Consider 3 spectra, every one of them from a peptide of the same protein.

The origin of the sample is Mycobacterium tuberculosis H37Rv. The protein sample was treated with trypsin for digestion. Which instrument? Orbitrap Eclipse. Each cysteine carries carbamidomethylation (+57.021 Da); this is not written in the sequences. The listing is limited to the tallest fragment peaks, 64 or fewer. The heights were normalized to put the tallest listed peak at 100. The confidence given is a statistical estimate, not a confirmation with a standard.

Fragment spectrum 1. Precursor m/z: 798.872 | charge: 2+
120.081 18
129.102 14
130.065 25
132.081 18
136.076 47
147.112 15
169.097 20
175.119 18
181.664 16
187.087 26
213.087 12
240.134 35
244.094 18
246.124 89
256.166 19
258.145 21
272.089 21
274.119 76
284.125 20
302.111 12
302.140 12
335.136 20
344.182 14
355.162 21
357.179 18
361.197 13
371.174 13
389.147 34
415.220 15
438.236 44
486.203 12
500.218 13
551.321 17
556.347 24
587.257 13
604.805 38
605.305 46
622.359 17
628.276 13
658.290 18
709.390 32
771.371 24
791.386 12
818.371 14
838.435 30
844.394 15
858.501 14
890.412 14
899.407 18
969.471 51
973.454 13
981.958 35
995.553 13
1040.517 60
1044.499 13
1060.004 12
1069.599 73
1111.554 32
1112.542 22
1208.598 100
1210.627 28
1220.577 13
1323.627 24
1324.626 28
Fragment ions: {"y1-H2O": 129.102, "imm Y": 136.076, "y1": 147.112, "internal-PA": 169.097, "internal-DP": 213.087, "internal-PAA": 240.134, "a2": 246.124, "y2-NH3": 258.145, "b2": 274.119, "internal-DPA": 284.125, "internal-DPAA": 355.162, "internal-PAAM": 371.174, "b3": 389.147, "y3": 438.236, "b4": 486.203, "internal-PAAME": 500.218, "y4": 551.321, "y11++": 604.805, "y11++ isotope": 605.305, "y5": 622.359, "b6": 628.276, "y6": 709.390, "y7": 838.435, "y8": 969.471, "y9": 1040.517, "y10": 1111.554, "y11": 1208.598, "y12": 1323.627, "y12 isotope": 1324.626}
Candidate sequences:
* SWDPAAMESAIYQK, probability 99%

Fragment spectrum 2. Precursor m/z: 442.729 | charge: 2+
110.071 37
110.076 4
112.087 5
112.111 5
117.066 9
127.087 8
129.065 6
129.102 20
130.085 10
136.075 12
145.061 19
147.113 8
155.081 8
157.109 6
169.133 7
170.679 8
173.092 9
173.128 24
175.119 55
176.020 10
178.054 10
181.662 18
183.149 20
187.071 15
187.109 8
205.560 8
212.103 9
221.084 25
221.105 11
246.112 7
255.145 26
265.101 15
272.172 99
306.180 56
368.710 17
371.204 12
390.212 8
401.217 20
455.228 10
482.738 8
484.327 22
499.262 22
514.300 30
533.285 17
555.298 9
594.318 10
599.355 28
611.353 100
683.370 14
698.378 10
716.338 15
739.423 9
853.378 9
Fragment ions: {"imm R-NH3": 112.087, "a2": 117.066, "b2": 145.061, "y1-H2O": 157.109, "y1": 175.119, "internal-GE": 187.071, "a3": 246.112, "y2-NH3": 255.145, "y2": 272.172, "y5++": 306.180, "y3": 401.217, "y4": 514.300, "y5": 611.353}
Candidate sequences:
* SGEPIEPR, probability 99%

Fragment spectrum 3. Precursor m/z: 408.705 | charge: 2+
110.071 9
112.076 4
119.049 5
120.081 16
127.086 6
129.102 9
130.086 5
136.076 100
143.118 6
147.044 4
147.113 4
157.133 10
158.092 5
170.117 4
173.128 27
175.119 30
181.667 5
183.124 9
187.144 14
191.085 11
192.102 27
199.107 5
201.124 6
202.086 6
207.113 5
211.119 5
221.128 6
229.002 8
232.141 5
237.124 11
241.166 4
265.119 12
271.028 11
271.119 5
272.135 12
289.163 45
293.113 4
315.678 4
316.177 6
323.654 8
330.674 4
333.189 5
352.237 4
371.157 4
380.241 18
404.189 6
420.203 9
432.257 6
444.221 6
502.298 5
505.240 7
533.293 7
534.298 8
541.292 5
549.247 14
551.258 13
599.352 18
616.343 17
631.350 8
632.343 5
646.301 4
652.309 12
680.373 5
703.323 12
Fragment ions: {"a2": 143.118, "y1-NH3": 158.092, "y1": 175.119, "y2-NH3": 272.135, "y2": 289.163, "y5++": 323.654, "y3": 420.203, "y4": 549.247, "y5": 646.301, "y6": 703.323}
Candidate sequences:
* LGPEMNR, probability 99%

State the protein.
Valine--tRNA ligase (valS, P9WFS9).

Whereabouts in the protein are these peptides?
SWDPAAMESAIYQK (15-28), SGEPIEPR (358-365), LGPEMNR (802-808).

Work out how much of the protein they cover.
3% coverage, from 29 of 886 residues.